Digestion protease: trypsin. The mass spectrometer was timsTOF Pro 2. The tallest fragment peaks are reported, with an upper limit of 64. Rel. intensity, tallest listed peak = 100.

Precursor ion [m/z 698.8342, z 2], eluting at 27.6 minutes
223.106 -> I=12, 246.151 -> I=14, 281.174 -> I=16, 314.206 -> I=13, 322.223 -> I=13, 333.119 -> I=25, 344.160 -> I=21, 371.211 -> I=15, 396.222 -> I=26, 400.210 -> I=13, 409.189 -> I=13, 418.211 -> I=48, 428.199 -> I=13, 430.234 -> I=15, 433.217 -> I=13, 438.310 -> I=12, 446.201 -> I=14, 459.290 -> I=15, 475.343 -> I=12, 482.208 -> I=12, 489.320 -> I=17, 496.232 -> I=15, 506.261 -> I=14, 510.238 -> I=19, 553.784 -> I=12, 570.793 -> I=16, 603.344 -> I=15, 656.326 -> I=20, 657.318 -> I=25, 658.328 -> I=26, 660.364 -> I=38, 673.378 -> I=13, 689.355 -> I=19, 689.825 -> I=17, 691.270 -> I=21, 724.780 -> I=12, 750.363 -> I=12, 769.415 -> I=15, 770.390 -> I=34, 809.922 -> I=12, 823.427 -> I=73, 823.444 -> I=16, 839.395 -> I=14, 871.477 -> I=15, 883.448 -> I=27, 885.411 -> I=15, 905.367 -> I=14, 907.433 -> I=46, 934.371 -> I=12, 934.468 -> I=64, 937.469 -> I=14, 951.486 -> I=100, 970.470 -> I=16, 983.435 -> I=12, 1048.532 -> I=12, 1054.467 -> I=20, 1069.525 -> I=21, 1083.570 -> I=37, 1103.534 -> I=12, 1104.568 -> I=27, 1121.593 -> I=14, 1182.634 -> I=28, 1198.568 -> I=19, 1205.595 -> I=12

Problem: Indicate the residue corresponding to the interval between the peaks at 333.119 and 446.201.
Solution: For a gap of 113.082, the match is leucine or isoleucine (L/I), with residue mass 113.084.

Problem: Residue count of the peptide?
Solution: Residue count: 13.

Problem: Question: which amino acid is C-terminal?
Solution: Arginine (R).

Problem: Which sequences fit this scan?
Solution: {"MGSGIQYGDISLR": "90%"}

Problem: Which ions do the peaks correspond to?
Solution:
314.206 internal ISL
333.119 b4
418.211 a5
446.201 b5
603.344 y5
660.364 y6
823.427 y7
951.486 y8
1104.568 y10-NH3
1121.593 y10

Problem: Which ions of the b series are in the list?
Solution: b4 and b5.

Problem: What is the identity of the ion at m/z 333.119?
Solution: m/z: 333.119 | Ion: b4 | Description: the first 4 residues (MGSG), charge 1+